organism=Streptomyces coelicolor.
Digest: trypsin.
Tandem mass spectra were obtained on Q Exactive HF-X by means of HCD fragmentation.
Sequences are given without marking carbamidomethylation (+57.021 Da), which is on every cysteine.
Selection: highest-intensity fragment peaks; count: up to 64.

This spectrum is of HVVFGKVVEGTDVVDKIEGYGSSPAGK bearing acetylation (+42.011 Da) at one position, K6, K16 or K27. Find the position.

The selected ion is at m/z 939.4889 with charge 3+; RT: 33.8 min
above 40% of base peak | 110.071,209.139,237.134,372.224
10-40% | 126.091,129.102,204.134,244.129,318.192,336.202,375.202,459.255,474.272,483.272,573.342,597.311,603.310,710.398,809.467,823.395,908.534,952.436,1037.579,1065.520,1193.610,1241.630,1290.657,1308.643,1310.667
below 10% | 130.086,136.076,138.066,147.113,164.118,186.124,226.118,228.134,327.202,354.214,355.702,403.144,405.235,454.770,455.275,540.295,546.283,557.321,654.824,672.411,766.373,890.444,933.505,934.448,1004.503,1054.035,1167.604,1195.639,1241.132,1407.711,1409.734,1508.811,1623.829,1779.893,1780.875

Agreement with b6 at 710.398, b7 at 809.467 and b8 at 908.534 is found for K6 but not for K16. K6, not K27, is consistent with y4 at 372.224, b7 at 809.467 and y10 at 952.436. The modified residue is K6: HVVFGK[+42.0106]VVEGTDVVDKIEGYGSSPAGK.

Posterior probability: 99%
Peak identities: 147.113 is y1 | 204.134 is y2 | 372.224 is y4 | 459.255 is y5 | 546.283 is y6 | 603.310 is y7 | 766.373 is y8 | 823.395 is y9 | 952.436 is y10 | 1065.520 is y11 | 1193.610 is y12 | 597.311 is y12++ | 1308.643 is y13 | 654.824 is y13++ | 1407.711 is y14 | 890.444 is y18++ | 1004.503 is y20++ | 1054.035 is y21++ | 1167.604 is y23++ | 1241.132 is y24++ | 1290.657 is y25++ | 237.134 is b2 | 336.202 is b3 | 483.272 is b4 | 540.295 is b5 | 710.398 is b6 | 355.702 is b6++ | 809.467 is b7 | 405.235 is b7++ | 908.534 is b8 | 454.770 is b8++ | 1037.579 is b9 | 1195.639 is b11 | 1310.667 is b12 | 1409.734 is b13 | 1508.811 is b14 | 1623.829 is b15 | 129.102 is y1-H2O | 130.086 is y1-NH3 | 186.124 is y2-H2O | 354.214 is y4-H2O | 318.192 is b3-H2O | 209.139 is a2 | 455.275 is a4 | 226.118 is internal PAG | 228.134 is internal GK[+42.0106] | 244.129 is internal DK | 327.202 is internal GK[+42.0106]V | 375.202 is internal FGK[+42.0106] | 403.144 is internal EGTD | 474.272 is internal VFGK[+42.0106] | 110.071 is imm H | 126.091 is imm K(ac)-NH3 | 136.076 is imm Y | 1241.630 is y24++ isotope